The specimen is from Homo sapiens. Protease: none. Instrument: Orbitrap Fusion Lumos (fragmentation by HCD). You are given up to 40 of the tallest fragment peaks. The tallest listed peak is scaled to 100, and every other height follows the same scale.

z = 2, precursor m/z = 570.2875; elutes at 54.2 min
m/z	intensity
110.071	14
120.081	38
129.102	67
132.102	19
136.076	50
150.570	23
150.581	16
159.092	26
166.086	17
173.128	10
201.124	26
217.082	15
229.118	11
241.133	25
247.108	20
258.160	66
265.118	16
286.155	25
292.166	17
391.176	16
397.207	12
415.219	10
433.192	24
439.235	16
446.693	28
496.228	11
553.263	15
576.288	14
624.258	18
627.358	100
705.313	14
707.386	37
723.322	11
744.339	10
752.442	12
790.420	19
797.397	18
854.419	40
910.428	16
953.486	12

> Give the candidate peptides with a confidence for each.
{"WVM(ox)PNHQVL": "99%"}

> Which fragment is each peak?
{"132.10": "y1 +L", "707.39": "y6", "854.42": "y7 +M(ox)", "953.49": "y8 +V", "286.16": "b2 +WV", "433.19": "b3 +M(ox)", "391.18": "b6++ +PNH", "790.42": "y7-CH4SO", "446.69": "b7-NH3++", "496.23": "b8-NH3++", "258.16": "a2", "576.29": "internal PNHQV", "110.07": "imm H", "159.09": "imm W"}

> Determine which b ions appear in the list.
b2, b3 and b6.

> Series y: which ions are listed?
y1, y6, y7 and y8.

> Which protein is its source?
Proline-rich acidic protein 1 (PRAP1, Q96NZ9), residues 129 to 137.